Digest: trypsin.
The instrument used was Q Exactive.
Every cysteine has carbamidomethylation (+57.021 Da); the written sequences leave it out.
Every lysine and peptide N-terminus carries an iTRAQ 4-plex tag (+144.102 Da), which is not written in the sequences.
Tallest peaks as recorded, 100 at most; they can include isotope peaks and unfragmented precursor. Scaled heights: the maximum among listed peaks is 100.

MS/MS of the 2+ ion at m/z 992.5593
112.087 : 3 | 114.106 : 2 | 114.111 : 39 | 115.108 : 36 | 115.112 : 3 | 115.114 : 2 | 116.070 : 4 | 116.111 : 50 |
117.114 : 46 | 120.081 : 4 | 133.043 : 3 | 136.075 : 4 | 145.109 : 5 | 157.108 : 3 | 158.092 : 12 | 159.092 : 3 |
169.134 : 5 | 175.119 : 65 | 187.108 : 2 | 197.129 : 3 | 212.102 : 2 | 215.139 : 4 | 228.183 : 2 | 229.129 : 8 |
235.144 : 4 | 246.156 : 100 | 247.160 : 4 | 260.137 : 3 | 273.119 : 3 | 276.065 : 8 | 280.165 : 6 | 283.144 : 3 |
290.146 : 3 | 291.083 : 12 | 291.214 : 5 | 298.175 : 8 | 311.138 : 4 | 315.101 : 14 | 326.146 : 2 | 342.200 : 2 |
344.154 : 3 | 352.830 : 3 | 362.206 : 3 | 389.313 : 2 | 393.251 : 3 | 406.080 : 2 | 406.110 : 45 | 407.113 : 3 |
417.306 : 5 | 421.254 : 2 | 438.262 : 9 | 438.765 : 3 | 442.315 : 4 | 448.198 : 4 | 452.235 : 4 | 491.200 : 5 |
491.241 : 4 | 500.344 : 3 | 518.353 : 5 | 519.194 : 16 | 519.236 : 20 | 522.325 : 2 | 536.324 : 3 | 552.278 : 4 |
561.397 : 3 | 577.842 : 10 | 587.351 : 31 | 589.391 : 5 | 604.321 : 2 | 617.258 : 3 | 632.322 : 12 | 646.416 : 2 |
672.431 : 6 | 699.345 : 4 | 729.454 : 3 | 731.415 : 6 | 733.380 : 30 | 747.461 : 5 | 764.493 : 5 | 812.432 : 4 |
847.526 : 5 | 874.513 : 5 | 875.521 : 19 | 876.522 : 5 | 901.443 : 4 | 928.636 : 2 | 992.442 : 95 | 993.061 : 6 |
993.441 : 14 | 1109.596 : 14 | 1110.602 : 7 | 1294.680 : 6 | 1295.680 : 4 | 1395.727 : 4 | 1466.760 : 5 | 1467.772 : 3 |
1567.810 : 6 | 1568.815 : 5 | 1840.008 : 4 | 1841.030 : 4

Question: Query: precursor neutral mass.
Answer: Using (m/z − 1.00728) × 2, the mass is 1983.104 Da.

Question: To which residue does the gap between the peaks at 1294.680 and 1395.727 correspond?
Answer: Taking the difference yields 101.047, in agreement with threonine (T), residue mass 101.048.

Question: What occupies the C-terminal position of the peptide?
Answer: R, arginine.

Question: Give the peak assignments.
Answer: 175.119 [y1 +R]; 290.146 [y2 +D]; 552.278 [y4 +YV]; 699.345 [y5 +F]; 812.432 [y6 +L]; 1109.596 [y9 +PVT]; 1294.680 [y11 +GQ]; 1395.727 [y12 +T]; 1466.760 [y13 +A]; 1567.810 [y14 +T]; 417.306 [b1 +K]; 518.353 [b2 +T]; 589.391 [b3 +A]; 747.461 [b5 +TG]; 875.521 [b6 +Q]; 536.324 [b8++ +PV]; 157.108 [y1-H2O]; 158.092 [y1-NH3]; 273.119 [y2-NH3]; 500.344 [b2-H2O]; 672.431 [b4-H2O]; 729.454 [b5-H2O]; 577.842 [b9-H2O++]; 389.313 [a1]; 561.397 [a3]; 847.526 [a6]; 280.165 [int(PVT-H2O)]; 298.175 [int(PVT)]; 362.206 [int(TLF)]; 112.087 [imm R-NH3]; 120.081 [imm F]; 136.075 [imm Y]; 145.109 [intact tag]; 114.106 [tag reporter]; 114.111 [tag reporter]; 115.108 [tag reporter]; 115.112 [tag reporter]; 115.114 [tag reporter]; 116.111 [tag reporter]; 117.114 [tag reporter]; 876.522 [b6 13C]; 1110.602 [y9 13C]; 1295.680 [y11 13C]; 1467.772 [y13 13C]; 1568.815 [y14 13C]

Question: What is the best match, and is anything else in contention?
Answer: KTATGQPVTLFYVDR
Confidence in the match: 99%